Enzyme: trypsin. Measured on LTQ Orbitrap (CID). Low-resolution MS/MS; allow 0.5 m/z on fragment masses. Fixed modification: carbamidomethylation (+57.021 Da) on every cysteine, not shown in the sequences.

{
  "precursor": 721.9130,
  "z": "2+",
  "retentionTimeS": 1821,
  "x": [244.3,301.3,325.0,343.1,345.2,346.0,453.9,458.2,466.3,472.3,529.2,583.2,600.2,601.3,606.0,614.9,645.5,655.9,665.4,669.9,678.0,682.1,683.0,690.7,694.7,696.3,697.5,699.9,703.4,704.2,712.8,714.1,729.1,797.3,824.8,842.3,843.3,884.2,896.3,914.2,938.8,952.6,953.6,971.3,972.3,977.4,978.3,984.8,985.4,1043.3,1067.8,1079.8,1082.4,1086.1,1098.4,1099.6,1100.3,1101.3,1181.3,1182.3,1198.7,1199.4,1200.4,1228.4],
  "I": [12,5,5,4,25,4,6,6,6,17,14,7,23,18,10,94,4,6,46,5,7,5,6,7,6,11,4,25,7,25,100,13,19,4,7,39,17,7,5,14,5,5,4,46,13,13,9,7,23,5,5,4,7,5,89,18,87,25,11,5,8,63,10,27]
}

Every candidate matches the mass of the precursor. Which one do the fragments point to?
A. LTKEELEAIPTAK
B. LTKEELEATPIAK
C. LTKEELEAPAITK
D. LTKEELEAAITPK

Select D (LTKEELEAAITPK). For the b and y ions, the match counts are 16 for A, 16 for B, 17 for C and 20 for D.

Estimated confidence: confident, 99%
Interpreted peaks:
* 244.3 = y2
* 345.2 = y3
* 458.2 = y4
* 529.2 = y5
* 600.2 = y6
* 729.1 = y7
* 842.3 = y8
* 971.3 = y9
* 1100.3 = y10
* 1228.4 = y11
* 614.9 = y11 2+
* 665.4 = y12 2+
* 343.1 = b3
* 472.3 = b4
* 714.1 = b6
* 914.2 = b8
* 985.4 = b9
* 1098.4 = b10
* 1199.4 = b11
* 1082.4 = y10-H2O
* 325.0 = b3-H2O
* 453.9 = b4-H2O
* 696.3 = b6-H2O
* 896.3 = b8-H2O
* 1181.3 = b11-H2O
* 712.8 = p-H2O 2+
* 972.3 = y9 iso1
* 1101.3 = y10 iso1
* 1200.4 = b11 iso1